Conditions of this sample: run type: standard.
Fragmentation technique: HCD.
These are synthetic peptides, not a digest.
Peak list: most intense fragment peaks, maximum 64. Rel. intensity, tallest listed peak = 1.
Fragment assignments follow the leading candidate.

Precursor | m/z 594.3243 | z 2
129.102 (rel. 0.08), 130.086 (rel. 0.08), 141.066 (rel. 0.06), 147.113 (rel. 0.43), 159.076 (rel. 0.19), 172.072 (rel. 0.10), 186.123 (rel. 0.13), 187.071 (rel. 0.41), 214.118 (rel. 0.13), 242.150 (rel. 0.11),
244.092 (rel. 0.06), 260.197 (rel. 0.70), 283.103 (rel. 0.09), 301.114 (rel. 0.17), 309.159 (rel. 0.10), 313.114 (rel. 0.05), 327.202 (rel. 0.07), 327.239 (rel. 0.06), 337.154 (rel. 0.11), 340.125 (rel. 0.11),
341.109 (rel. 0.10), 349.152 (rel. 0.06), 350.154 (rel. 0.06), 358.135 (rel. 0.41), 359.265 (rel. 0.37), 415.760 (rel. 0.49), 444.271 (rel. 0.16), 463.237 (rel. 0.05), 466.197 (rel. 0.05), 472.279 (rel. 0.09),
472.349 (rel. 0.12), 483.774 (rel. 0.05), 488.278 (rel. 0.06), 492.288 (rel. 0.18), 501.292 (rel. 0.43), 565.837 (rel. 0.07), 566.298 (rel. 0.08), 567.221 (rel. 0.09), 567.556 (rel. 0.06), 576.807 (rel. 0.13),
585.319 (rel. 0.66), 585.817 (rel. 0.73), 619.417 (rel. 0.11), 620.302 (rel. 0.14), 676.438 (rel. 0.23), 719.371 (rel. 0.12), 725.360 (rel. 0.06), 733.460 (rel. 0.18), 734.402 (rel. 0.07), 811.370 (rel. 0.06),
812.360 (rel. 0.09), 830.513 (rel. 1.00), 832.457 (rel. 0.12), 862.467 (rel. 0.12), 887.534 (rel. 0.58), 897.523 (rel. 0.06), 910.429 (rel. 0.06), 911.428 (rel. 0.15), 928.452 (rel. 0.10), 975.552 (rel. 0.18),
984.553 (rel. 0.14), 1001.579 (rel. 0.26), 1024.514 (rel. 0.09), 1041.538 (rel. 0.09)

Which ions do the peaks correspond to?
ion	m/z
y1-H2O	129.10
y1-NH3	130.09
y1	147.11
a2	159.08
internal NG	172.07
b2	187.07
internal EN	244.09
y2	260.20
b3-H2O	283.10
b3	301.11
b4-H2O	340.13
b4-NH3	341.11
b4	358.14
y3	359.27
y8²⁺	415.76
y9²⁺	444.27
y4	472.35
y10²⁺	501.29
precursor-H2O²⁺	585.32
precursor-NH3²⁺	585.82
y5	619.42
y6	676.44
y7	733.46
b9-H2O	811.37
b9-NH3	812.36
y8	830.51
y9	887.53
b10-NH3	911.43
b10	928.45
y10-NH3	984.55
y10	1001.58
b11-NH3	1024.51
b11	1041.54

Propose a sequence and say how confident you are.
#1 GENGPGGFIVLK (confidence 99%)

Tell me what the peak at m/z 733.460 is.
Peak m/z 733.460 -> y7: the last 7 residues (GGFIVLK), charge 1+.

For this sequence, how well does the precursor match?
Against the calculated m/z of 594.3246, the error is -0.5 ppm.

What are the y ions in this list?
y1, y2, y3, y4, y5, y6, y7, y8, y9 and y10.

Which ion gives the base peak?
The peak at m/z 830.513 is y8: the last 8 residues (PGGFIVLK), charge 1+.